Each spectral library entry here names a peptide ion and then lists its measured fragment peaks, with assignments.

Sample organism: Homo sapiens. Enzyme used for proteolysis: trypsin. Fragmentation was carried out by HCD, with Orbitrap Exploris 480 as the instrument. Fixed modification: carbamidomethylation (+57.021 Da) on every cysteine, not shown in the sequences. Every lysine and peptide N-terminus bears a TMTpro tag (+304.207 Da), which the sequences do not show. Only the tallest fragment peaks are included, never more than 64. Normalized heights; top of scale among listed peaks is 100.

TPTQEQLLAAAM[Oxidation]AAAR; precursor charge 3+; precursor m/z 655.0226
110.071	9	?
120.080	16	?
136.075	6	?
138.055	22	?
143.082	6	?
144.081	7	?
147.076	8	?
168.065	9	?
171.092	10	?
175.119	28	y1+
186.076	6	?
204.086	13	?
240.097	28	?
241.081	12	?
242.149	6	?
246.156	9	y2+
258.108	26	?
274.092	11	?
293.679	15	?
297.082	9	?
302.192	8	?
305.214	12	cleaved tag
314.109	6	?
317.193	8	y3+
323.224	23	?
357.708	22	?
358.210	28	?
388.230	7	y4+
388.251	6	?
406.261	100	b1+
431.235	16	y9++
431.736	19	?
451.319	10	?
472.268	8	?
495.766	6	?
496.267	6	?
542.303	12	y6-CH4SO+
543.304	16	?
552.306	12	?
552.810	14	?
586.351	20	b3-H2O+
604.361	41	b3+
606.302	8	y6+
607.305	9	?
613.341	26	y7-CH4SO+
658.355	6	?
677.339	11	y7+
678.343	11	?
684.377	41	y8-CH4SO+
685.381	58	?
732.419	37	b4+
748.377	17	y8+
749.379	23	?
750.379	23	?
797.460	25	y9-CH4SO+
798.463	42	?
861.461	25	b5+
862.463	38	?
910.544	8	y10-CH4SO+
911.546	17	?
989.522	13	b6+
990.523	18	?
991.527	19	?
1040.605	6	?
ID confidence: 99%

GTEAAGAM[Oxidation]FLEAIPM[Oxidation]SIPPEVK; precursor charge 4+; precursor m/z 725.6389
120.081	26	imm(F)
136.075	6	?
153.102	4	?
181.097	6	?
199.107	6	int. PE-CO
201.123	7	int. SI
227.102	12	int. PE
230.170	4	?
233.164	5	int. FL-CO
243.133	4	int. LE
245.095	28	int. PM[Oxidation]
250.118	6	?
261.159	4	int. FL
267.116	5	int. M[Oxidation]F-CO
268.129	3	?
276.100	4	int. GAM[Oxidation]
295.111	3	int. M[Oxidation]F
304.132	4	?
305.214	8	cleaved tag
314.116	36	int. PM[Oxidation]S-H2O
314.170	4	int. LEA
323.224	8	?
324.155	5	int. PPE
326.170	4	int. PEV
332.127	21	int. PM[Oxidation]S
332.184	4	?
367.703	9	?
388.287	4	?
388.745	25	y4++
390.201	4	int. FLE
396.214	29	?
399.205	9	?
417.216	11	?
427.200	19	?
431.732	39	?
436.769	3	?
437.271	100	y5++
445.210	8	int. IPM[Oxidation]S
451.319	34	y1+
496.243	3	?
505.250	41	?
550.387	22	y2+
564.786	3	?
578.784	13	?
592.324	11	b3+
635.326	5	?
661.419	3	y3-H2O+
663.361	18	b4+
679.429	16	y3+
703.866	3	?
713.401	5	?
718.417	3	?
734.399	23	b5+
776.482	32	y4+
791.420	19	b6+
862.457	31	b7+
873.534	76	y5+
945.495	4	b8-CH4SO+
1009.492	20	b8+
1156.561	8	b9+
1399.690	3	?
1469.727	6	b12+
1470.729	6	b12+ M+1
1583.806	5	?
ID confidence: 99%

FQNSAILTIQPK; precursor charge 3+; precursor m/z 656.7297
120.080	3	imm(F)
138.055	17	?
168.065	8	?
181.097	2	?
184.071	4	?
186.076	4	?
187.144	12	int. LT-CO
197.128	6	int. LT-H2O
199.180	2	int. IL-CO
204.086	10	?
209.091	3	?
215.138	9	int. LT
227.175	2	int. IL
230.170	6	?
233.180	3	?
242.149	4	int. IQ
274.092	8	?
274.689	8	y2++
290.674	3	?
292.102	2	?
305.214	6	cleaved tag
310.212	9	int. ILT-H2O
323.224	3	?
328.222	2	int. ILT
329.713	6	?
347.695	7	?
366.139	2	?
373.692	4	?
377.213	3	?
381.704	3	?
382.206	37	?
388.287	5	?
391.211	19	?
417.724	24	?
426.729	6	?
450.316	2	?
451.319	23	y1+
452.282	10	b1+
483.271	3	?
547.368	6	?
548.371	100	y2+
580.340	16	b2+
590.337	3	?
658.420	12	y3-H2O+
659.402	22	y3-NH3+
676.429	7	y3+
694.382	8	b3+
753.419	3	a4+
754.475	2	?
763.404	12	b4-H2O+
781.414	18	b4+
789.513	4	y4+
824.457	8	a5+
834.440	7	b5-H2O+
835.426	3	b5-NH3+
851.448	6	?
852.451	92	b5+
890.560	5	y5+
937.539	4	a6+
948.510	2	b6-NH3+
964.532	3	?
965.535	35	b6+
1078.619	6	b7+
1161.657	10	b8-H2O+
ID confidence: 99%